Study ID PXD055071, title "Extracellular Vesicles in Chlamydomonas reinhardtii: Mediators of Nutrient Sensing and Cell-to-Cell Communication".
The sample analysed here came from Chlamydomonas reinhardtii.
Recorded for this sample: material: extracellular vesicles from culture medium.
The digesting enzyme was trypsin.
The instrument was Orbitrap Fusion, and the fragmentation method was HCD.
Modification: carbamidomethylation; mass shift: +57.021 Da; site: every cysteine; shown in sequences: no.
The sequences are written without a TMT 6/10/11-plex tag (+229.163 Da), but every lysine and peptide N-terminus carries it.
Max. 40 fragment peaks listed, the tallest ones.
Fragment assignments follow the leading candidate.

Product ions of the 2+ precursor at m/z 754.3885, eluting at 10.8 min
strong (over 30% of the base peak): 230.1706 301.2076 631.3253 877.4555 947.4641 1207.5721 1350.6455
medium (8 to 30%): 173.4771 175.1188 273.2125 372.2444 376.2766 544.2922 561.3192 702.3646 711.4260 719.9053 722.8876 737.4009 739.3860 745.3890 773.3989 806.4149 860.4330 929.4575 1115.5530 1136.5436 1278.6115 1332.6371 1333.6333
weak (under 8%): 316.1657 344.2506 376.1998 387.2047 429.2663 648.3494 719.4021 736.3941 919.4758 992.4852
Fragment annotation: y1 175.1188, tag ion 230.1706, a1 273.2125, b1 301.2076, int(PAF) 316.1657, a2 344.2506, b2 372.2444, y3-NH3 376.1998, int(PAFA) 387.2047, b3 429.2663, y5-NH3 544.2922, y5 561.3192, b5 631.3253, y6 648.3494, b6 702.3646, prec-H2O++ 745.3890, b7 773.3989, y8 806.4149, b8 860.4330, y9 877.4555, b9-H2O 929.4575, b9 947.4641, y10 992.4852, b11 1115.5530, y12 1136.5436, y13 1207.5721
Ranked matches:
1. AAGSDAASSPAFAR	confident, 99%
Modifications: only the fixed ones; Molecular formula: C61[13C]4H103N18[15N]O22; Theoretical neutral mass: 1506.7630 Da; Backbone bonds with an ion: 11 of 13; From protein: Uncharacterized protein (CHLRE_18g750047v5, A0A2K3CNK7); Location: 850-863; Species: Chlamydomonas reinhardtii; Measured neutral mass: 1506.762 Da; Order not fixed by the main ion series: P10-A11, F12-A13